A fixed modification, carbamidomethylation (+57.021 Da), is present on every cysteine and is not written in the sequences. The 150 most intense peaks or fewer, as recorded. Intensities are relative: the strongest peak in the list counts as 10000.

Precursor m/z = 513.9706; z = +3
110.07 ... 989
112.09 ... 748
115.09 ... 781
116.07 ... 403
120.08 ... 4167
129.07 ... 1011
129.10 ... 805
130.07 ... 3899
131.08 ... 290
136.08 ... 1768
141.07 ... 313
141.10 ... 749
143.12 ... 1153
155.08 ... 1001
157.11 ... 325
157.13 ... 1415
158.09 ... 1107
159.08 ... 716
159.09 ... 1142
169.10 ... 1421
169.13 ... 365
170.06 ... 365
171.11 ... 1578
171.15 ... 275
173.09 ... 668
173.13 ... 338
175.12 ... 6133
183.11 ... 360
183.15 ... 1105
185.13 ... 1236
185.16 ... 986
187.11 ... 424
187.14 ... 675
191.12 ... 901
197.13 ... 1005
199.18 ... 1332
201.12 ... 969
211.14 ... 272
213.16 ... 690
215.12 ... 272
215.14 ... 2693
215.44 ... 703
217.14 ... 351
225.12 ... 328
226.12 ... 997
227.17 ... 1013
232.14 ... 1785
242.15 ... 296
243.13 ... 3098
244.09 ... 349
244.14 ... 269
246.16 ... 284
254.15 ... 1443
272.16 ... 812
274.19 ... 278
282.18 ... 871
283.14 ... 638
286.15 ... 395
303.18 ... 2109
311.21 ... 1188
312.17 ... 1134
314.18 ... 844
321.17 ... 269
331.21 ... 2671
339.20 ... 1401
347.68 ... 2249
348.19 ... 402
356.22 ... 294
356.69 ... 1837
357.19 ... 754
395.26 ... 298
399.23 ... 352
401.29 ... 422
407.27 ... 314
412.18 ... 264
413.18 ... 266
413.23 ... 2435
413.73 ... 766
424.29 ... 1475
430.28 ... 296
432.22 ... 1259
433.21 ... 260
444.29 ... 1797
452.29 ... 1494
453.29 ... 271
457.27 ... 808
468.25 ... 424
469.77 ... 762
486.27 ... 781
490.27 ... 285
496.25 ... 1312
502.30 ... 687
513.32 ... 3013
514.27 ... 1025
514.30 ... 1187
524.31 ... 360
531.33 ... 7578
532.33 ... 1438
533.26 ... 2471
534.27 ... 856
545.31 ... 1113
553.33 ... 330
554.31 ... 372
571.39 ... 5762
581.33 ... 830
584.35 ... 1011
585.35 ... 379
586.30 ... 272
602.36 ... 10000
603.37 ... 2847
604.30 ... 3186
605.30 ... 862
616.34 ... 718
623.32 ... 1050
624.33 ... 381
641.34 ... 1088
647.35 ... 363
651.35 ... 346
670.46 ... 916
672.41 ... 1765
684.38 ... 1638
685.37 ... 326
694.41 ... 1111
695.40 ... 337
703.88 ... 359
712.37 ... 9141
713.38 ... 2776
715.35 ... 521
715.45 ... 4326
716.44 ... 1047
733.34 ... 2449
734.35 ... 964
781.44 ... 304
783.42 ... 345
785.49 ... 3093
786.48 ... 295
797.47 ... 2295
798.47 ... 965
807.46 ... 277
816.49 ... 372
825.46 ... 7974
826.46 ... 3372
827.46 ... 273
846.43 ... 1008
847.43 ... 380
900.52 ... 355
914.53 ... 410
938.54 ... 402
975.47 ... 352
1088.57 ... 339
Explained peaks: {"175.12": "y1 +R", "232.14": "y2 +G", "331.21": "y3 +V", "444.29": "y4 +L", "531.33": "y5 +S", "602.36": "y6 +A", "715.45": "y7 +L", "554.31": "b5", "641.34": "b6 +S", "321.17": "b6(2+)", "712.37": "b7 +A", "356.69": "b7(2+)", "825.46": "b8 +L", "413.23": "b8(2+)", "938.54": "b9 +L", "469.77": "b9(2+)", "157.11": "y1-H2O", "158.09": "y1-NH3", "215.12": "y2-NH3", "314.18": "y3-NH3", "584.35": "y6-H2O", "623.32": "b6-H2O", "312.17": "b6-H2O(2+)", "347.68": "b7-H2O(2+)", "684.38": "a7", "797.47": "a8", "131.08": "internal-AS-CO", "141.07": "internal-AS-H2O", "155.08": "internal-TA-H2O", "157.13": "internal-AL-CO", "159.08": "internal-AS", "173.09": "internal-TA", "173.13": "internal-SL-CO", "183.11": "internal-SL-H2O", "185.13": "internal-AL", "185.16": "internal-LV-CO", "199.18": "internal-LL-CO", "201.12": "internal-SL", "213.16": "internal-LV", "227.17": "internal-LL", "112.09": "imm(R-NH3)", "348.19": "b7-H2O(2+) iso1", "357.19": "b7(2+) iso1", "413.73": "b8(2+) iso1", "532.33": "y5 iso1", "585.35": "y6-H2O iso1", "603.37": "y6 iso1", "624.33": "b6-H2O iso1", "713.38": "b7 iso1", "798.47": "a8 iso1", "826.46": "b8 iso1", "827.46": "b8 iso2"}
Peptide call: QRPTASALLASLVGR
Probability correct: 99%
Not ruled out: nothing close
PTMs: none; Calculated monoisotopic mass: 1538.8893 Da; Error: +0.5 ppm; Bonds covered: 10 of 14; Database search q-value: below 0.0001; Observed mass: 1538.890 Da; Residues the ladder does not order: Q1-A5
Looks chimeric with: IGPAIIELEATEQR, 3+, precursor 513.95. Ions: b2 171.11, y2 303.18, b4 339.20, y3 432.22, b5 452.29, y5 604.30, y6 733.34, y7 846.43, y8 975.47, y9 1088.57

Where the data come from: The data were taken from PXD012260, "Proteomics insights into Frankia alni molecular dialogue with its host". The biological source of the sample is Frankia alni ACN14a. Recorded for this sample: strain: ACN14a. Enzymatic digestion was performed using trypsin. The mass spectrometer was Q Exactive.